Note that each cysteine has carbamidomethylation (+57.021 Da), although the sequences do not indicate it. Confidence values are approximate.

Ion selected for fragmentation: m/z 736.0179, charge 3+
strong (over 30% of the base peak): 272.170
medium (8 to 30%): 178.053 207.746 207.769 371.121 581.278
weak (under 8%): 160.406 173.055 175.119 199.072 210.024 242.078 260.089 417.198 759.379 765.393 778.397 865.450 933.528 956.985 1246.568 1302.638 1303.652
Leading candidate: DGSESTLDVSGFFVAIGHDPR
Certainty: 90%
Other possibilities: none
Mods: none
Monoisotopic mass: 2205.0338 Da
Share of listed intensity explained: 71%
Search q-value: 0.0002
Protein match: Thioredoxin reductase (RAM_47960, A0A9R0P8I3)
Residues: 191-211
Organism: Amycolatopsis mediterranei
Observed mass: 2205.032 Da
Residues whose order the peaks leave open: D1-G2, E4-V9, S10-V14, A15-I16, G17-D19
Interpreted peaks: b2 at 173.055; y1 at 175.119; b3-H2O at 242.078; b3 at 260.089; y2 at 272.170; b4-H2O at 371.121; internal-STLD at 417.198; y5 at 581.278; y7 at 765.393; y12 at 1302.638; y12 13C at 1303.652

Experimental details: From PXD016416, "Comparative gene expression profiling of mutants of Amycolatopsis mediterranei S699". Sampled organism(s): Amycolatopsis mediterranei S699. Conditions of this sample: material: cells. The protein sample was treated with trypsin for digestion. What were the spectra measured on? Q Exactive.